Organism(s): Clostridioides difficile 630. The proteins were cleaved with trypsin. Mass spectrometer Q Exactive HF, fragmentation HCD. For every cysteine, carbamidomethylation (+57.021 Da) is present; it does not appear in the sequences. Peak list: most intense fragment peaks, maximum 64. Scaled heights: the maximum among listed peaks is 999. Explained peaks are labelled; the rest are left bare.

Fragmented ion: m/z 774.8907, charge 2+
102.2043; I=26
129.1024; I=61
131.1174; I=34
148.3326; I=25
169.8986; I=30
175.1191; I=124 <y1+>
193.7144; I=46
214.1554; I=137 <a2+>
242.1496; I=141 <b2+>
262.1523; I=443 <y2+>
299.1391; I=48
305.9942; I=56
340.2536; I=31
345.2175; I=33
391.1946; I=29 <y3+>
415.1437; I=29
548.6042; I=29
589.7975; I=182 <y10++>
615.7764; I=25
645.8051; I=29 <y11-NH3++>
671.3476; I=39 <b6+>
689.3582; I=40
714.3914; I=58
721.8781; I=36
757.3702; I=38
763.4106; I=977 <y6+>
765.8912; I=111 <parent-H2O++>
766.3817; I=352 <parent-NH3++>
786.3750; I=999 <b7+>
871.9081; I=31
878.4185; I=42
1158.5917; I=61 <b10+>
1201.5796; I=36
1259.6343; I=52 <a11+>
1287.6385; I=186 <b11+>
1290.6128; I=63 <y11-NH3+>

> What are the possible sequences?
LQESGRDPFKESR (near certain, 99%)

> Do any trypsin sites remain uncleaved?
The count is 2, after R6 and K10.

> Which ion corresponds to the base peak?
m/z 786.3750 is b7+: the first 7 residues (LQESGRD), charge 1+.

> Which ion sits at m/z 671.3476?
For m/z 671.3476, the assignment is b6+: the first 6 residues (LQESGR), charge 1+.

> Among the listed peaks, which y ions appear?
y1, y2, y3, y6 and y10.